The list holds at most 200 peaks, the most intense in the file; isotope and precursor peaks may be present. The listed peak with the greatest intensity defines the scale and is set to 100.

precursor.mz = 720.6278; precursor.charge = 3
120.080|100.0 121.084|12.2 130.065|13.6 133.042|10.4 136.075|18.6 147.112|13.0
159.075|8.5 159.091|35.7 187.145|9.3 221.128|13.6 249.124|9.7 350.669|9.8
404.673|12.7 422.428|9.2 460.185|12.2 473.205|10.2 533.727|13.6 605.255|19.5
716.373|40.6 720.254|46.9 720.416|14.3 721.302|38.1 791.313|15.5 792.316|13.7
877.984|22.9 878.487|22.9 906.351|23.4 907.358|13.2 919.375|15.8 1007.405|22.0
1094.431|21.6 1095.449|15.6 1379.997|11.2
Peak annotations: 120.080 is imm(F) | 121.084 is imm(F) M+1 | 147.112 is y1 | 159.091 is imm(W) | 221.128 is a2 | 249.124 is b2 | 460.185 is b8++ | 473.205 is b4 | 533.727 is b9++ | 605.255 is y5 | 791.313 is b7 | 792.316 is b7 M+1 | 906.351 is y7 | 907.358 is y7 M+1 | 919.375 is b8 | 1007.405 is y8 | 1094.431 is y9
Suggested sequence: FTSHNGM[Oxidation]QFSTWDNDNDK
Reliability: high, 95%
Also possible: FTSH[Oxidation]NGMQFSTWDNDNDK [very low, 5%]
These differ only in where the modification sits.
Formula: C91H126N26O34S
Monoisotopic mass: 2158.8650 Da
Share of listed intensity explained: 55%
Source protein: Fibrinogen gamma chain (FGG, P02679)
Taxon: Homo sapiens
Specificity: one end was not made by the enzyme
Stretches of unproven order: F1-T2, S3-H4, N5-M7, W12-D13, N14-D17

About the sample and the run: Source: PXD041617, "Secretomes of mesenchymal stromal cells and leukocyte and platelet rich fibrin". Source species: Homo sapiens. The sample: material: L-PRF conditioned medium; extract: conditioned medium, 3 kDa ultrafiltration. Protease used: trypsin. The spectra come from LTQ Orbitrap Elite, and fragmentation was by HCD.